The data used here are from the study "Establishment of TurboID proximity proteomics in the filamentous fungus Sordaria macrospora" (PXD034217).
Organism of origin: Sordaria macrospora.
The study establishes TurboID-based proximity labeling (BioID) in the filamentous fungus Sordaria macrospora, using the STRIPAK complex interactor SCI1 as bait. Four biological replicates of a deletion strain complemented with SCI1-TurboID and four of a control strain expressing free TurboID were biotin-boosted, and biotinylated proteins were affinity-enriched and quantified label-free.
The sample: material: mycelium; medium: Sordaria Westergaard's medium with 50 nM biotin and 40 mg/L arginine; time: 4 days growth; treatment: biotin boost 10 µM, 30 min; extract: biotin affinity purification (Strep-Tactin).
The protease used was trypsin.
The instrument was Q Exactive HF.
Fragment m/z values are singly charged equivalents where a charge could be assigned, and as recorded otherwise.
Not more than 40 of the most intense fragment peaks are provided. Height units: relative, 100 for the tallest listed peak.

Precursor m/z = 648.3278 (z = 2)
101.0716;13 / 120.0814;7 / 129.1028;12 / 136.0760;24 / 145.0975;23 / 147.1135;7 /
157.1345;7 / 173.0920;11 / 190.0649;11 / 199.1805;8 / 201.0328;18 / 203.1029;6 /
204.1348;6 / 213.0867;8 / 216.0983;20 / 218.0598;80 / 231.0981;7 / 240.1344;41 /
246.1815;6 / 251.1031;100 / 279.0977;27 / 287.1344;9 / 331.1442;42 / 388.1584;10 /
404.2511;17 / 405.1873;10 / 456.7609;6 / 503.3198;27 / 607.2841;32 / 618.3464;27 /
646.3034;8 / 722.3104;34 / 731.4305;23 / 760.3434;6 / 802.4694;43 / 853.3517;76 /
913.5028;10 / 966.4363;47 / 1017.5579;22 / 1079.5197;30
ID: DYSQAIDVGTVK - 0.95
Elemental formula: C56H90N14O21
Calculated mass: 1294.6405 Da
Explained intensity: 40%
Backbone bonds with an ion: 8 of 11
Protein: Uncharacterized protein (SMACR_02856, A0A8S8ZPR3)
Stretches of unproven order: D1-Y2, S3-Q4, G9-T10
Annotated peaks: 147.1135 is y1 | 246.1815 is y2 | 404.2511 is y4 | 503.3198 is y5 | 618.3464 is y6 | 731.4305 is y7 | 802.4694 is y8 | 1017.5579 is y10 | 279.0977 is b2 | 129.1028 is y1-H2O | 913.5028 is y9-NH3 | 456.7609 is y9-H2O++ | 251.1031 is a2 | 287.1344 is int. SQA | 101.0716 is immonium Q | 136.0760 is immonium Y